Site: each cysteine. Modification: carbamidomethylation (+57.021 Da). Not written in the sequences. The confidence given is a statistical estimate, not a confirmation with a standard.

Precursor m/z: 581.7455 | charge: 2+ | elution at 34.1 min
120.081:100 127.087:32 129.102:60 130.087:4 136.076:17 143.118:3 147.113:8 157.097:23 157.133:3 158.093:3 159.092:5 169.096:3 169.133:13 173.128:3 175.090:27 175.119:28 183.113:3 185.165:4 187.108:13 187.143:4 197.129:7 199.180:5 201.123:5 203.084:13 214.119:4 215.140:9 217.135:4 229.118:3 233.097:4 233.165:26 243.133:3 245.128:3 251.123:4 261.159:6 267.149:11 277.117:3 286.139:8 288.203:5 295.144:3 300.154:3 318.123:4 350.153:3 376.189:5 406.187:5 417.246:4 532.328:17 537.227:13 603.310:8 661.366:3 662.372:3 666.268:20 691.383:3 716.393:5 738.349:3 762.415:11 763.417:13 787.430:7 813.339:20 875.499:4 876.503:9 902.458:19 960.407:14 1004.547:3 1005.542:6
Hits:
#1 AMFFEMACR (prob. 99%)
Formula: C50H75N13O13S3; Monoisotopic mass: 1161.4769 Da; Precursor error: -0.4 ppm; Intensity explained: 36%; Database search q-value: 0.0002
Peak identities: 120.081 is F immonium, 158.093 is y1-NH3, 175.090 is a2, 175.119 is y1, 203.084 is b2, 318.123 is y2-NH3, 350.153 is b3, 406.187 is y3, 537.227 is y4, 666.268 is y5, 813.339 is y6, 960.407 is y7

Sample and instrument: Protease for the digest: trypsin. Run on Q Exactive HF, fragmented with HCD.